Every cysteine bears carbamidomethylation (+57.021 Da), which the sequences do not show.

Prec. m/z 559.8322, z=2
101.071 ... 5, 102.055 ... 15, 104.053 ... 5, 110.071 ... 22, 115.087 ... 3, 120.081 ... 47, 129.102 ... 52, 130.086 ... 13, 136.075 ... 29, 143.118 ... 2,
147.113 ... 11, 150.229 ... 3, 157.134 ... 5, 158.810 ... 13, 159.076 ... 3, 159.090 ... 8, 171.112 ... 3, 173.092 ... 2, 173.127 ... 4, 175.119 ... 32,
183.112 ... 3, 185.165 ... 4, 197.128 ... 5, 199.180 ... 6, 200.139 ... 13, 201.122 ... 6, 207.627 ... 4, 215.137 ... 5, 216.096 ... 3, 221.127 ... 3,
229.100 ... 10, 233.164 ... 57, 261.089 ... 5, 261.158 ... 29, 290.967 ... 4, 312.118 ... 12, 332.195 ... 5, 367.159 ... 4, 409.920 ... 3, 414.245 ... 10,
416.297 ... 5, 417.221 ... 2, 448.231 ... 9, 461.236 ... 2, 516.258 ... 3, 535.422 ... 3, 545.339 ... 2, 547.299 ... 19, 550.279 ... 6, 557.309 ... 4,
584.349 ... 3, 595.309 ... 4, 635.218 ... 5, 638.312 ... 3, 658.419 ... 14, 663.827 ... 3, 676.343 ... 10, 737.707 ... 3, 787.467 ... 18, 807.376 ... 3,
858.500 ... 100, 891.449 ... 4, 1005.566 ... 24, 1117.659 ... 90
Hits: {"LFAELEIKR": "99%"}
Modified residues: none | Elemental formula: C52H87N13O14 | Monoisotopic mass: 1117.6495 Da | Intensity explained: 44% | Bonds covered: 7 of 8 | Protein: DnaJ homolog subfamily C member 8 (DNAJC8, O75937) | Organism: Homo sapiens | Order not shown by the fragments: I7-K8
Annotation: 102.055 (immonium E), 120.081 (immonium F), 175.119 (y1), 233.164 (a2), 261.158 (b2), 332.195 (b3), 416.297 (y3), 461.236 (b4), 545.339 (y4), 658.419 (y5), 787.467 (y6), 858.500 (y7), 1005.566 (y8)

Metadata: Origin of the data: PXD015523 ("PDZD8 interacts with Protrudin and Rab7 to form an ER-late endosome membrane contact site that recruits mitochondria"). Sampled organism(s): Homo sapiens. The study identifies interaction partners of the ER protein PDZD8 and of Protrudin (ZFYVE27) to characterise an ER–late endosome membrane contact site. Endogenous proteins were immunoprecipitated from crosslinked HCT116 cells with anti-PDZD8 or anti-Protrudin antibodies, or without antibody as control, in three biological replicates each, and analysed by label-free mass spectrometry. Recorded for this sample: strain: HCT116; material: cells; treatment: DSP crosslinking; extract: immunoprecipitation, on-bead tryptic digest. Digestion of the proteins employed trypsin. Instrument used: Q Exactive Plus. Peaks come from MaxQuant's processed lists, in which most multiply charged fragments are given as 1+.